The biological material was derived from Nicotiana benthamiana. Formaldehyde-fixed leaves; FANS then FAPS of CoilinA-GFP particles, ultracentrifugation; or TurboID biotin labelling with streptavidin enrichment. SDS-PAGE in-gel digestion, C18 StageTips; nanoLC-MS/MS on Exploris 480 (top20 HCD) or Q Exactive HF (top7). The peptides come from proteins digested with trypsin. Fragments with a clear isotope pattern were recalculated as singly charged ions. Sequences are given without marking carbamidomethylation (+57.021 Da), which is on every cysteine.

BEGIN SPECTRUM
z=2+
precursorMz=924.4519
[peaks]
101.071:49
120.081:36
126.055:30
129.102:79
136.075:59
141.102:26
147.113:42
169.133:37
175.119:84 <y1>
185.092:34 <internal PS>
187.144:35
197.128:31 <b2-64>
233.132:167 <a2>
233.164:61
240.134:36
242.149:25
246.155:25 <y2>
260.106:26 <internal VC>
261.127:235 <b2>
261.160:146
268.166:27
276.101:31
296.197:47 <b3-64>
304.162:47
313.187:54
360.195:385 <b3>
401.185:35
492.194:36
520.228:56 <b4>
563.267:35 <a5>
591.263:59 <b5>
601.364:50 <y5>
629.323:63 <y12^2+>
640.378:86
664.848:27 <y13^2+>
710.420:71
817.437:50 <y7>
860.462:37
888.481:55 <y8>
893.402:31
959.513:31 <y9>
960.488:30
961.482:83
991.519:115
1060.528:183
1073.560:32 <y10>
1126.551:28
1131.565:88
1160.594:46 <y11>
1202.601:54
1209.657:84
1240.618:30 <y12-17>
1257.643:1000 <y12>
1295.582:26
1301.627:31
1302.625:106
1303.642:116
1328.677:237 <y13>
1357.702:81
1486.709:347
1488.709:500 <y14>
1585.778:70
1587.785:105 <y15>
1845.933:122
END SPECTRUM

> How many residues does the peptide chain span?
Number of residues: 17.

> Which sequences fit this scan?
1. M(ox)LVCAPSNAATDELLAR (99%)

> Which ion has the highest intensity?
The peak at m/z 1257.643 belongs to y12, i.e. the last 12 residues (PSNAATDELLAR), charge 1+.